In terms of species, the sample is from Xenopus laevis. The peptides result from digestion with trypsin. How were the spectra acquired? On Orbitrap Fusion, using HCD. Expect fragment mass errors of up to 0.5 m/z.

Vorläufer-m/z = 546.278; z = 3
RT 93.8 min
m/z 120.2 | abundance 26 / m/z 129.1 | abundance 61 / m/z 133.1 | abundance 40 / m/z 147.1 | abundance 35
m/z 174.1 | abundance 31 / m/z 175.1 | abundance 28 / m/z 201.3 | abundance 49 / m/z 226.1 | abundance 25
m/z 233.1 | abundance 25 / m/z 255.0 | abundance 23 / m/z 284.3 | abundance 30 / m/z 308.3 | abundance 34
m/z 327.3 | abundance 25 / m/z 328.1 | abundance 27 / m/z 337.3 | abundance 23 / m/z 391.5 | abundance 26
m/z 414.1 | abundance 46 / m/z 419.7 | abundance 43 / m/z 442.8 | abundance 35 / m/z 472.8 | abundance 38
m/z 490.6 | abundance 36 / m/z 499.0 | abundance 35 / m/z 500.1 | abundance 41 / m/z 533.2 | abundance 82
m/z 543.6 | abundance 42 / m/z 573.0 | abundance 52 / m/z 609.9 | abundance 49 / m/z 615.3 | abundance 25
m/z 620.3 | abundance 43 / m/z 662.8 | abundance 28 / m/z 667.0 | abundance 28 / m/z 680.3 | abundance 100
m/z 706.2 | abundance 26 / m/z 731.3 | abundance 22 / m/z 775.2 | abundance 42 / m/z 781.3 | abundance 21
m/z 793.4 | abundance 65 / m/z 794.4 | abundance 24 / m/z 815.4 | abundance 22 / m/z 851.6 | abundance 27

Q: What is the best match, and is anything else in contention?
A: SSNDLVDLLFNSGQK
How sure: 99%

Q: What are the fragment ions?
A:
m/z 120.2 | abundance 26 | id immonium F / m/z 129.1 | abundance 61 | id y1-H2O+ / m/z 133.1 | abundance 40 | id ? / m/z 147.1 | abundance 35 | id y1+
m/z 174.1 | abundance 31 | id ? / m/z 175.1 | abundance 28 | id ? / m/z 201.3 | abundance 49 | id ? / m/z 226.1 | abundance 25 | id ?
m/z 233.1 | abundance 25 | id ? / m/z 255.0 | abundance 23 | id ? / m/z 284.3 | abundance 30 | id ? / m/z 308.3 | abundance 34 | id ?
m/z 327.3 | abundance 25 | id ? / m/z 328.1 | abundance 27 | id ? / m/z 337.3 | abundance 23 | id ? / m/z 391.5 | abundance 26 | id ?
m/z 414.1 | abundance 46 | id ? / m/z 419.7 | abundance 43 | id ? / m/z 442.8 | abundance 35 | id ? / m/z 472.8 | abundance 38 | id ?
m/z 490.6 | abundance 36 | id ? / m/z 499.0 | abundance 35 | id ? / m/z 500.1 | abundance 41 | id ? / m/z 533.2 | abundance 82 | id y5+
m/z 543.6 | abundance 42 | id ? / m/z 573.0 | abundance 52 | id ? / m/z 609.9 | abundance 49 | id b11++ / m/z 615.3 | abundance 25 | id ?
m/z 620.3 | abundance 43 | id ? / m/z 662.8 | abundance 28 | id ? / m/z 667.0 | abundance 28 | id ? / m/z 680.3 | abundance 100 | id y6+
m/z 706.2 | abundance 26 | id ? / m/z 731.3 | abundance 22 | id b7+ / m/z 775.2 | abundance 42 | id y14++ / m/z 781.3 | abundance 21 | id ?
m/z 793.4 | abundance 65 | id y7+ / m/z 794.4 | abundance 24 | id y7+ M+1 / m/z 815.4 | abundance 22 | id ? / m/z 851.6 | abundance 27 | id ?

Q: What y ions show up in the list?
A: y1, y5, y6, y7 and y14.

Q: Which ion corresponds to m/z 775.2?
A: The m/z 775.2 peak is y14++, meaning the last 14 residues (SNDLVDLLFNSGQK), charge 2+.